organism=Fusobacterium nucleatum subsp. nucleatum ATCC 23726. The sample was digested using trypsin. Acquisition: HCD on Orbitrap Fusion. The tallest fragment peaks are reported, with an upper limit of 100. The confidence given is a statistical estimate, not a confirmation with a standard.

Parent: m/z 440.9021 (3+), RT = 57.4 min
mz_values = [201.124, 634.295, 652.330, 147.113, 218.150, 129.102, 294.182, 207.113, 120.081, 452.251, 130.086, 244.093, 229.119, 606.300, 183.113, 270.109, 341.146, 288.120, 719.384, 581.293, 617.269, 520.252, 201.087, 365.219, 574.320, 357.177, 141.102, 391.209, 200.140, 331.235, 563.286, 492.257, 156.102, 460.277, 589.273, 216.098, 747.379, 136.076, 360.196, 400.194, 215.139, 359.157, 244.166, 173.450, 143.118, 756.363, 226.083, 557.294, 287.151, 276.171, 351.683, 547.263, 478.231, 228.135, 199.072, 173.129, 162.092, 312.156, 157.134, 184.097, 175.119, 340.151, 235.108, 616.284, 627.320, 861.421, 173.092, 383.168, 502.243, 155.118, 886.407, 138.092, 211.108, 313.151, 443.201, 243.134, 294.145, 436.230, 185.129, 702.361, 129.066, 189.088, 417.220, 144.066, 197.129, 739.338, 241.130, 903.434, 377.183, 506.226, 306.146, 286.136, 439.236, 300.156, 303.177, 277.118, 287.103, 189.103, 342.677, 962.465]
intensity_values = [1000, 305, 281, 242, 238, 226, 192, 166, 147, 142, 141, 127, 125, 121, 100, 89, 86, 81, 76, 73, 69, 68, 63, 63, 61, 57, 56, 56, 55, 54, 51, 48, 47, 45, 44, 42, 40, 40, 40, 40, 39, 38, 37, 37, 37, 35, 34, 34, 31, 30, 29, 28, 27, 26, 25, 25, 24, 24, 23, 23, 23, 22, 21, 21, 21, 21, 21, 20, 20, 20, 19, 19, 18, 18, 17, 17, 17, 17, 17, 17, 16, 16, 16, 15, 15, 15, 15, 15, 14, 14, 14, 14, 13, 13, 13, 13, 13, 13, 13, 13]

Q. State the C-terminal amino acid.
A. K, that is, lysine.

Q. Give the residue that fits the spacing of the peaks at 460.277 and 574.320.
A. Here the gap is 114.043, a match for asparagine (N) with its residue mass of 114.043.

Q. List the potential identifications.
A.
1. SFRENLNEIAK [very high]

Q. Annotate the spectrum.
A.
201.124: y2-NH3
634.295: b5
147.113: y1
218.150: y2
129.102: y1-H2O
207.113: a2
120.081: imm(F)
130.086: y1-NH3
244.093: internal EN
606.300: a5
719.384: a6
617.269: b5-NH3
520.252: b4
574.320: y5
357.177: internal ENL
391.209: b3
200.140: y2-H2O
331.235: y3
492.257: a4
460.277: y4
216.098: internal EN-CO
747.379: b6
400.194: internal REN
215.139: internal EI-CO
226.083: internal EN-H2O
557.294: y5-NH3
547.263: internal FREN
228.135: internal NL
157.134: internal IA-CO
235.108: b2
616.284: b5-H2O
861.421: b7
502.243: b4-H2O
243.134: internal EI
185.129: internal IA
Another precursor seems to contribute: DLAESAFK/2 at m/z 440.72, with b2 229.119, y2 294.182, b3 300.156, y3 365.219, y4 452.251, y5 581.293, y6 652.330